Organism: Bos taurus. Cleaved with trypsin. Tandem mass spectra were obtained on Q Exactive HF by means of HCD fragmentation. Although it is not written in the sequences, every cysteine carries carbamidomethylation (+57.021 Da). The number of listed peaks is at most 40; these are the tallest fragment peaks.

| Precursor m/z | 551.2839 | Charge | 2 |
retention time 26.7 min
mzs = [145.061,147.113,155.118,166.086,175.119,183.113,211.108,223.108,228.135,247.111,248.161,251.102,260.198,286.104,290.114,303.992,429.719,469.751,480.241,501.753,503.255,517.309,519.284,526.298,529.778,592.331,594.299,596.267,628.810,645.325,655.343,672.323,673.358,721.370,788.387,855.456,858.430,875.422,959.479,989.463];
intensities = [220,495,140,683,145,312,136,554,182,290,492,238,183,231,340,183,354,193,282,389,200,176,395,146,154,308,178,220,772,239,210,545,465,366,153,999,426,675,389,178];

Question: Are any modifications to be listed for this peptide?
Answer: Yes. Mods: oxidation on M2.

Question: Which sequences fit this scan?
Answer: VM(ox)SIEHEIK
Assignment confidence: 99%
Runners-up: none

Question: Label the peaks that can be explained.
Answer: 147.113 y1 +K, 260.198 y2 +I, 526.298 y4 +HE, 655.343 y5 +E, 855.456 y7 +SI, 501.753 y8²⁺ +M(ox), 247.111 b2 +VM(ox), 469.751 y8-CH4SO²⁺, 183.113 b2-CH4SO, 519.284 precursor-CH4SO²⁺

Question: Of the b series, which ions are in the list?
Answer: b2.

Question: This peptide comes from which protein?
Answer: Signal transducer and activator of transcription (STAT1, A0A3Q1ME65), residues 221 to 229.

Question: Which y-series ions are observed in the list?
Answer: y1, y2, y4, y5, y7 and y8.